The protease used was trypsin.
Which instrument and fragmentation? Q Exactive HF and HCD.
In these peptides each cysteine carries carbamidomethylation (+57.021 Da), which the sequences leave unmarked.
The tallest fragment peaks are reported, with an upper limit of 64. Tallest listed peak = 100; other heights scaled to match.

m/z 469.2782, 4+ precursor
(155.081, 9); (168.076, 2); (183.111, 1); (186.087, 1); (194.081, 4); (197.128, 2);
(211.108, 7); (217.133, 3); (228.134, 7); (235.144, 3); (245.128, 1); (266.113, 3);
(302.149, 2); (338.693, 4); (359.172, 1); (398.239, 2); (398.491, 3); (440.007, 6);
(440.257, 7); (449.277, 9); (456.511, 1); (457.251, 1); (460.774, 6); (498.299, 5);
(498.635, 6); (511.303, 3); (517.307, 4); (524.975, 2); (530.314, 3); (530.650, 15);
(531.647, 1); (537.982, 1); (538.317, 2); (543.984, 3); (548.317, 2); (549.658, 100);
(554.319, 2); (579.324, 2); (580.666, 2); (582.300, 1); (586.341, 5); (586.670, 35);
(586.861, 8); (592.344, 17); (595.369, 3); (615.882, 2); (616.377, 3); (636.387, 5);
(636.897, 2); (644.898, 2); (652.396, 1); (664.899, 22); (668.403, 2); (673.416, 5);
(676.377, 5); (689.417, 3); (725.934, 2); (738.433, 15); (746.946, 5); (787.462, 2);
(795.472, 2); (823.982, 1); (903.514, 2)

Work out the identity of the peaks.
457.251 [y4], 460.774 [y8 2+], 595.369 [y10 2+], 644.898 [y11 2+], 673.416 [y12 2+], 449.277 [y12 3+], 746.946 [y13 2+], 498.299 [y13 3+], 795.472 [y14 2+], 530.650 [y14 3+], 398.239 [y14 4+], 823.982 [y15 2+], 549.658 [y15 3+], 592.344 [y16 3+], 228.134 [b2], 903.514 [y8-NH3], 530.314 [y9-NH3 2+], 636.387 [y11-NH3 2+], 664.899 [y12-NH3 2+], 738.433 [y13-NH3 2+], 211.108 [b2-NH3], 155.081 [int GP], 186.087 [int QG], 217.133 [int PF-CO], 245.128 [int PF], 302.149 [int GPF], 359.172 [int GPFG], 398.491 [y14 4+ M+1], 498.635 [y13 3+ M+1]

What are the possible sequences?
VQGPFGVIRPPLRGQRP
Confidence: confident